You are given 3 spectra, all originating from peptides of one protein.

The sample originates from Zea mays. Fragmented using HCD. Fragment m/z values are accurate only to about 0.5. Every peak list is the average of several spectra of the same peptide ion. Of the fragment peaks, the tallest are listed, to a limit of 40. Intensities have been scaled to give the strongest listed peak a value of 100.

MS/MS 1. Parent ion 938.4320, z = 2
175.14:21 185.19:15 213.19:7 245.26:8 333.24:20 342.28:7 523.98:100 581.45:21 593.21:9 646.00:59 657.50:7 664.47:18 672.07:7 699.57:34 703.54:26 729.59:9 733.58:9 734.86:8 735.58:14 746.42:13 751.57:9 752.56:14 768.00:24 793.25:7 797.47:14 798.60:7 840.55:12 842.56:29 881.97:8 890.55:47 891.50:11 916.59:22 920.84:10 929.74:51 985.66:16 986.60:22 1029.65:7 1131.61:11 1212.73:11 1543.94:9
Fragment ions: y1 at 175.14, a2 at 185.19, b2 at 213.19, y2-NH3 at 245.26, y3 at 333.24, b3 at 342.28, y9++ at 523.98, y10++ at 581.45, y11++ at 646.00, b11++ at 657.50, y6 at 664.47, y12++ at 703.54, y13++ at 768.00, y7 at 793.25, y15++ at 881.97, y8 at 890.55, y8 M+1 at 891.50, p-H2O++ at 929.74, b8 at 986.60, y9-NH3 at 1029.65, b10 at 1212.73, b13 at 1543.94
Sequence: LVEEDEDRPETTEASR, 0.99

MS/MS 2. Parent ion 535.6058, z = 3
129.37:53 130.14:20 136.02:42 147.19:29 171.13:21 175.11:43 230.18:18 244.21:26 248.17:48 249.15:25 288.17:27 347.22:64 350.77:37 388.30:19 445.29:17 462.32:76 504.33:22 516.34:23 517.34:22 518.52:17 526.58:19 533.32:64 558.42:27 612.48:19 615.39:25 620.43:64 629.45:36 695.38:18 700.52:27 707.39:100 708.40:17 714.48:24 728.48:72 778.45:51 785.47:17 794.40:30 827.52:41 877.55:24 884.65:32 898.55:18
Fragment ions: immonium Y at 136.02, b2 at 171.13, y1 at 175.11, a3 at 230.18, y3 at 347.22, y4-NH3 at 445.29, y4 at 462.32, y5-NH3 at 516.34, y5 at 533.32, b5 at 558.42, y6 at 620.43, b6 at 629.45, y7 at 707.39, y7 M+1 at 708.40, b7 at 728.48, y8 at 778.45, b8 at 827.52, y9 at 877.55, b9 at 898.55
Sequence: LGSYHAVVASSADTAR, 0.99

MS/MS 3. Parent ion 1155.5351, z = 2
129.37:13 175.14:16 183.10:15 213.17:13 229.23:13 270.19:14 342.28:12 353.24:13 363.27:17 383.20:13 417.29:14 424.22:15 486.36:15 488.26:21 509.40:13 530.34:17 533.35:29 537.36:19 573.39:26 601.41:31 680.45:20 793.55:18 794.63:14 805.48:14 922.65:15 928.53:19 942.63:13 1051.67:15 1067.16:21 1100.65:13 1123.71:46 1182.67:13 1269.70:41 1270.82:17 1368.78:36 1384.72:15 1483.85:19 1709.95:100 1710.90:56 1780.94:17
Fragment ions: y1 at 175.14, a2 at 183.10, y3 at 363.27, b4 at 383.20, b5 at 530.34, y5 at 533.35, a6 at 573.39, b6 at 601.41, y6 or b7-H2O at 680.45, y7 at 793.55, y8 at 922.65, b9 at 942.63, y9 at 1051.67, y10 at 1182.67, y11 at 1269.70, y11 M+1 at 1270.82, y12 at 1368.78, y13 at 1483.85, y15 at 1709.95, y15 M+1 at 1710.90, y16 at 1780.94
Sequence: LPDGM[Oxidation]APEDVSMEELFGLSTR, 0.99

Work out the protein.
Trimethyltridecatetraene synthase (CYP92C6, A0A1D6F9Y9).

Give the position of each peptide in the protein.
LGSYHAVVASSADTAR (73-88), LVEEDEDRPETTEASR (289-304), LPDGMAPEDVSMEELFGLSTR (489-509).

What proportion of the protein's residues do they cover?
Of 554 residues, they cover 53 (10%).